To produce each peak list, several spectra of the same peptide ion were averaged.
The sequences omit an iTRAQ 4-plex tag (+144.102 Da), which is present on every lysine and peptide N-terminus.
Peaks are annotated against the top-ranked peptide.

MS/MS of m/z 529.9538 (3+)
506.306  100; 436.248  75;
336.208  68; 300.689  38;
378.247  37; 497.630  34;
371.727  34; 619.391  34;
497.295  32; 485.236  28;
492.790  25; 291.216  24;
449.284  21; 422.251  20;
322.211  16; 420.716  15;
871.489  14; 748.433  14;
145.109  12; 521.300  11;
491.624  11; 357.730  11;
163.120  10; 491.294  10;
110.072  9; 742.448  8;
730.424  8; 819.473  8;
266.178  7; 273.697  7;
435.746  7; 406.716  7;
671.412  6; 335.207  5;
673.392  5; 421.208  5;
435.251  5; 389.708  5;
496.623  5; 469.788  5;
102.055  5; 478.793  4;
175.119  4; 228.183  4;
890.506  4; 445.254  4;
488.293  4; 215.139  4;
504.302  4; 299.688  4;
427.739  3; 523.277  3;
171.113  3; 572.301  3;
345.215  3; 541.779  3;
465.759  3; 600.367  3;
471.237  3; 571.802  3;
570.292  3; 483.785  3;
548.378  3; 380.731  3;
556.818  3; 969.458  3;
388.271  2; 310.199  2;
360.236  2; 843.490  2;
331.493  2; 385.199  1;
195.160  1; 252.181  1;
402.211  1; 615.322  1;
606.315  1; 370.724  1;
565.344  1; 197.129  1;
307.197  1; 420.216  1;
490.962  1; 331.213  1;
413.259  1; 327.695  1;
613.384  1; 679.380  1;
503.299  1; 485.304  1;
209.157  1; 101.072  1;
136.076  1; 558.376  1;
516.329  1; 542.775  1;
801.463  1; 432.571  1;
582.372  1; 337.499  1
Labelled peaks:
506.306,y4
436.248,b6-H3PO4++
336.208,b4-H3PO4++
300.689,b3-H3PO4++
378.247,y2
497.630,precursor-H3PO4+++ 13C
371.727,b5-H3PO4++
619.391,y5
497.295,precursor-H3PO4+++
485.236,b6++
492.790,b7-H3PO4++
291.216,y1
449.284,y3
420.716,b5++
871.489,b6-H3PO4
748.433,y6
145.109,cleaved tag
521.300,b8-H3PO4++
742.448,b5-H3PO4
730.424,y6-H2O
819.473,y7
266.178,b2++
671.412,b4-H3PO4
102.055,immonium E
890.506,y8
488.293,y4-H2O
171.113,int LG
541.779,b7++
600.367,b3-H3PO4
570.292,b8++
556.818,b9-H3PO4++
969.458,b6
310.199,y5++
360.236,y2-H2O
385.199,b4++
209.157,b1++
801.463,y7-H2O
Plausible peptides:
1) KNS[Phospho]AAELGASK 99%
Modifications: phosphorylation on S3
Matched intensity: 74%
Protein match: SH2 domain-containing adapter protein E (She, Q8BSD5)
Protein positions: 78-88
Stretches of unproven order: none

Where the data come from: Origin (species): Mus musculus. The method of fragmentation was HCD.